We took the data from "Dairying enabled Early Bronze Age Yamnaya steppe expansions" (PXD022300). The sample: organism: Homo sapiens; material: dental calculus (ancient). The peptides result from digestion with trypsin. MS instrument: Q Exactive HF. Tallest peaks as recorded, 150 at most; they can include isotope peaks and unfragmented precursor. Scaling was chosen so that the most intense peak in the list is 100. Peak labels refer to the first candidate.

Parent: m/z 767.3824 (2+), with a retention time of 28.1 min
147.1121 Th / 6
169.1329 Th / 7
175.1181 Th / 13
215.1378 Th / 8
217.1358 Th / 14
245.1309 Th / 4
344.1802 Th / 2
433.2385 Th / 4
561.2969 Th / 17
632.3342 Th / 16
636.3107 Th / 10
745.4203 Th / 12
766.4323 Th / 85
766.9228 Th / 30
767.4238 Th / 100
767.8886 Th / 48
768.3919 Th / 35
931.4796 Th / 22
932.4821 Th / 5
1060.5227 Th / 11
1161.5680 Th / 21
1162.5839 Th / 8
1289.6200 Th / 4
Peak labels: 147.11 -> y1; 217.14 -> a2; 245.13 -> b2; 433.24 -> y5; 561.30 -> y7; 632.33 -> y8; 636.31 -> y14-H2O²⁺; 745.42 -> y9; 931.48 -> y11; 932.48 -> y11+i; 1060.52 -> y12; 1161.57 -> y13; 1289.62 -> y14
Ranking:
- LMQTEGELAGASAAGK (confidence 99%)
Modified residues: none; Molecular formula: C63H108N18O24S; Monoisotopic mass: 1532.7505 Da; Precursor error: -0.1 ppm; Share of listed intensity explained: 30%; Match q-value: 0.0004; Stretches of unproven order: L1-M2, G6-E7, G10-A11, S12-G15